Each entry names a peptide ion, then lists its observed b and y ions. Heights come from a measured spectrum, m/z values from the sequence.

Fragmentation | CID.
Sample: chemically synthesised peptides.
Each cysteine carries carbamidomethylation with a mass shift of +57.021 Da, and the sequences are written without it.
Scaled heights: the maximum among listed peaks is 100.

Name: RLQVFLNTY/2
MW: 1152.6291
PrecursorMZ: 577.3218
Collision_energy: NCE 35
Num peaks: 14
182.081 8 y1+
283.129 14 y2+
379.240 8 b6++
397.172 14 y3+
398.251 8 b3+
486.785 100 b8++
497.319 17 b4+
510.256 11 y4+
644.388 19 b5+
657.324 11 y5+
756.393 3 y6+
757.472 33 b6+
871.515 22 b7+
972.562 25 b8+

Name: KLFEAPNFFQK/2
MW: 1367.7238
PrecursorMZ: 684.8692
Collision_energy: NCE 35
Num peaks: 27
242.186 9 b2+
275.171 9 y2+
295.171 3 b5++
342.179 16 y5++
343.697 3 b6++
389.255 9 b3+
390.706 6 y6++
422.240 12 y3+
426.224 6 y7++
474.253 12 b8++
490.745 9 y8++
518.297 16 b4+
547.787 12 b9++
564.280 16 y9++
569.308 22 y4+
589.334 50 b5+
611.816 19 b10++
620.822 25 y10++
780.404 100 y6+
800.430 12 b7+
851.441 66 y7+
947.499 25 b8+
980.484 41 y8+
1094.567 28 b9+
1127.552 100 y9+
1222.625 41 b10+
1240.636 72 y10+

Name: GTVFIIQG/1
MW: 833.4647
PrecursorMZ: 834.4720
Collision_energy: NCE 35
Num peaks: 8
317.182 4 y3+
405.213 6 b4+
430.266 5 y4+
518.297 60 b5+
577.334 8 y5+
631.381 100 b6+
676.403 3 y6+
759.440 77 b7+

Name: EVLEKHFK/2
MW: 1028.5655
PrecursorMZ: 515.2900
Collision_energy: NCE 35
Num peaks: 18
147.113 4 y1+
229.118 26 b2+
294.181 50 y2+
342.202 11 b3+
344.692 4 y5++
368.703 6 b6++
401.235 100 y6++
431.240 94 y3+
442.237 26 b7++
450.769 76 y7++
471.245 26 b4+
559.335 59 y4+
599.340 13 b5+
688.378 50 y5+
736.399 6 b6+
801.462 91 y6+
883.467 54 b7+
900.530 6 y7+

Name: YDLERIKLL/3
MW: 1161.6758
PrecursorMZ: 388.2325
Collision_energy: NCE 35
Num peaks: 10
132.102 2 y1+
245.186 3 y2+
279.098 13 b2+
321.737 6 y5++
339.166 3 b5++
373.281 13 y3+
442.800 91 y7++
486.365 2 y4+
500.314 100 y8++
516.298 4 b8++

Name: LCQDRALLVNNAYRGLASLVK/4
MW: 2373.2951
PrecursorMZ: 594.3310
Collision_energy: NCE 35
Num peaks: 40
246.181 2 y2+
274.122 10 b2+
337.158 2 b5++
359.265 5 y3+
372.677 6 b6++
422.274 2 y8++
429.219 20 b7++
446.297 1 y4+
468.937 6 y13+++
485.761 21 b8++
503.806 4 y9++
506.631 6 y14+++
517.334 2 y5+
535.295 8 b9++
539.324 7 y10++
544.326 2 y15+++
563.295 2 b14+++
582.302 2 b15+++
619.997 7 b16+++
643.676 1 b17+++
649.338 2 b11++
653.367 60 y12++
658.381 16 y18+++
673.309 3 b5+
684.856 1 b12++
687.440 1 y7+
701.067 100 y19+++
702.902 80 y13++
743.404 2 b20+++
744.346 11 b6+
754.411 22 y20+++
759.444 67 y14++
815.986 6 y15++
851.504 2 y16++
857.430 14 b7+
872.949 2 b15++
929.491 1 b16++
970.514 7 b8+
1065.068 1 b19++
1069.582 1 b9+

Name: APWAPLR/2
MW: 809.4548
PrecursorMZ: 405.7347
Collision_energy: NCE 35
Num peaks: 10
169.097 14 b2+
175.119 2 y1+
321.690 47 y5++
355.176 17 b3+
370.216 100 y6++
385.256 41 y3+
426.214 14 b4+
456.293 32 y4+
636.350 1 b6+
642.372 58 y5+